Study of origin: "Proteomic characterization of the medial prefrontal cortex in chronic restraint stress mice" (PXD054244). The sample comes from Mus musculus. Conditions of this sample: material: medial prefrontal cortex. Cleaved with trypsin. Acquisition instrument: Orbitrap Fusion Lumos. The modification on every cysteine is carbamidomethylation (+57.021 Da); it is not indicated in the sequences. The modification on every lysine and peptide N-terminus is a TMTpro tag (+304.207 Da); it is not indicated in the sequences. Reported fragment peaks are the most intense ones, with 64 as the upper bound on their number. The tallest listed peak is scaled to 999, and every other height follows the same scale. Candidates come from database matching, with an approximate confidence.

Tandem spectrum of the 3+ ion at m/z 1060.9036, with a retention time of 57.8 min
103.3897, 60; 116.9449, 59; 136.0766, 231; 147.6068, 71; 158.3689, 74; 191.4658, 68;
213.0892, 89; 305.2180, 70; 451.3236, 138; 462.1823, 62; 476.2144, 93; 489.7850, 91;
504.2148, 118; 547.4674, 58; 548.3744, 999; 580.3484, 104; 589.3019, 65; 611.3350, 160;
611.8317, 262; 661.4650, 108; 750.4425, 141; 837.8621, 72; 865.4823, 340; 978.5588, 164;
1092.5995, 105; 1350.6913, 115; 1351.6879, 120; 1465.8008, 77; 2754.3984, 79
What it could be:
1) FQGLDLNEELYLGGYPDYGAIPK: probable, 90%
Chemical formula: C136[13C]14H224N28[15N]4O43 | Calculated mass: 3179.6676 Da | Mass error: +6.7 ppm | Bonds covered: 9 of 22 | From protein: Basement membrane-specific heparan sulfate proteoglycan core protein (Hspg2, Q05793) | Location: 3105-3127 | Organism: Mus musculus
Annotated peaks:
mz,ion
136.0766,immonium Y
213.0892,int PD
305.2180,tag ion
451.3236,y1
504.2148,int PDYGA
548.3744,y2
580.3484,b2
661.4650,y3
750.4425,b4
865.4823,b5
978.5588,b6
1092.5995,b7
1350.6913,b9
1351.6879,b9 iso1